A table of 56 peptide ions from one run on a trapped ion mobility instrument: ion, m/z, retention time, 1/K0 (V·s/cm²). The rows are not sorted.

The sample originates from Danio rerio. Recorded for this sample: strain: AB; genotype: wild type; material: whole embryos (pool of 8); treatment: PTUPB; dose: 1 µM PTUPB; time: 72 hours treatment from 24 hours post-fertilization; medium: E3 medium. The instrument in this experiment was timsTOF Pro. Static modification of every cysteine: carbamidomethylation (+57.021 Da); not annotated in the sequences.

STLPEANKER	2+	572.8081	19.4	0.876
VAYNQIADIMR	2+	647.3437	61.9	0.906
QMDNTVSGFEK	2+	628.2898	28.0	0.860
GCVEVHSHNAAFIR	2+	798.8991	26.0	1.051
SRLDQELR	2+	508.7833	23.5	0.823
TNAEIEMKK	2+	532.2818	20.7	0.832
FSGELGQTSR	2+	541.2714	24.5	0.817
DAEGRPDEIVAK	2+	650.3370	23.8	0.941
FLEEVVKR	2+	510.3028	30.1	0.836
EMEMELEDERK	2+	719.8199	28.0	0.971
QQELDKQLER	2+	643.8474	23.2	0.926
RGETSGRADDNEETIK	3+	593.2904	18.1	0.817
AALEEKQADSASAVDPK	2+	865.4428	23.7	1.094
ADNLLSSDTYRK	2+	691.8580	27.5	0.957
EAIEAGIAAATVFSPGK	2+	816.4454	62.8	1.074
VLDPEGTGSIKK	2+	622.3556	24.2	0.905
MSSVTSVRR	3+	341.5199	20.1	0.674
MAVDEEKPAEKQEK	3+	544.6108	19.3	0.788
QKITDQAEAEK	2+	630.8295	18.9	0.902
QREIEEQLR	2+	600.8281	22.9	0.891
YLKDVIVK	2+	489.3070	28.6	0.819
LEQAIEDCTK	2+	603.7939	23.6	0.870
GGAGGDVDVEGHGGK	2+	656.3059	19.0	0.937
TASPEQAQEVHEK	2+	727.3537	19.0	0.991
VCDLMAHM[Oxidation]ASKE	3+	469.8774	24.1	0.739
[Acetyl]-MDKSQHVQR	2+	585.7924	18.5	0.869
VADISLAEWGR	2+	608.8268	62.4	0.885
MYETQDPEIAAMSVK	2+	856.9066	55.6	1.048
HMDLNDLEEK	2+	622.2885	30.1	0.918
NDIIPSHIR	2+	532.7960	32.0	0.849
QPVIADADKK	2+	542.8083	20.5	0.846
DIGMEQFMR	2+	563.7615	58.9	0.861
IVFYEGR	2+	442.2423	32.0	0.775
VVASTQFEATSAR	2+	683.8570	27.5	0.933
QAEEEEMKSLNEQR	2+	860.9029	24.3	1.079
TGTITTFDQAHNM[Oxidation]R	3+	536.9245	25.8	0.781
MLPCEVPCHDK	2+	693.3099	26.3	0.944
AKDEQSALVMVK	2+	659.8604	29.0	0.937
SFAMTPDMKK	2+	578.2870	28.7	0.885
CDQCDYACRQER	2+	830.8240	18.7	0.995
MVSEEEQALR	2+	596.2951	25.7	0.844
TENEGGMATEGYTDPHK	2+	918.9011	23.6	1.068
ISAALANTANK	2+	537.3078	24.6	0.833
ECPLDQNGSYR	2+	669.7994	24.6	0.901
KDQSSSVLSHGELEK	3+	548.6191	24.2	0.814
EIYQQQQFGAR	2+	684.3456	28.0	0.920
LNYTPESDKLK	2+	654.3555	26.4	0.945
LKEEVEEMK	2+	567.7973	22.8	0.860
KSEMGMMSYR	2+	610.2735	27.2	0.901
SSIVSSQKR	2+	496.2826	16.4	0.868
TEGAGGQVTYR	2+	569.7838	21.0	0.866
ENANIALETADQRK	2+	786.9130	26.6	1.031
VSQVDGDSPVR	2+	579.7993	22.5	0.865
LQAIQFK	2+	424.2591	33.3	0.743
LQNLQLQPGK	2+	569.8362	30.3	0.859
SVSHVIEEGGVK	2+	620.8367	24.6	0.924